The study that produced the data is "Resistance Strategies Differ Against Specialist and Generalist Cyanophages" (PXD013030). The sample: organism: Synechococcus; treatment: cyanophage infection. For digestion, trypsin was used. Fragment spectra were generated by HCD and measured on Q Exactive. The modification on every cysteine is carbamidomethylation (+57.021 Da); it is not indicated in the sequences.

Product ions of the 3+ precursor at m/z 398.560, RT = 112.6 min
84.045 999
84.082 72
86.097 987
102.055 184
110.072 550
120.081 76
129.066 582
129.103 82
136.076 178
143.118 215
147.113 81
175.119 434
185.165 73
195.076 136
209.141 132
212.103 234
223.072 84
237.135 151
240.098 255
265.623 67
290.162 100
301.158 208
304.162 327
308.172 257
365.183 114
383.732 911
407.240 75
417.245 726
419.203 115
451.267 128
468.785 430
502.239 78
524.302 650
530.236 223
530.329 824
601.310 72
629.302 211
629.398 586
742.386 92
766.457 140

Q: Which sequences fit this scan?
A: EQGIHVLLER
ID confidence: high

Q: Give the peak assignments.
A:
- imm. E-H2O, 84.045
- imm. L/I, 86.097
- a1, 102.055
- imm. H, 110.072
- y1, 175.119
- HV-CO internal, 209.141
- HV internal, 237.135
- b2-H2O, 240.098
- y2, 304.162
- GIH internal, 308.172
- y6 2+, 383.732
- GIHV internal, 407.240
- y3, 417.245
- y8 2+, 468.785
- y9-NH3 2+, 524.302
- y4, 530.329
- y5, 629.398
- y6, 766.457

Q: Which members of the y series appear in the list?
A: y1, y2, y3, y4, y5, y6 and y8.

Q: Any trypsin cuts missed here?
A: None.

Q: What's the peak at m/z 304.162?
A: The identity of the m/z 304.162 peak is y2: the last 2 residues (ER), charge 1+.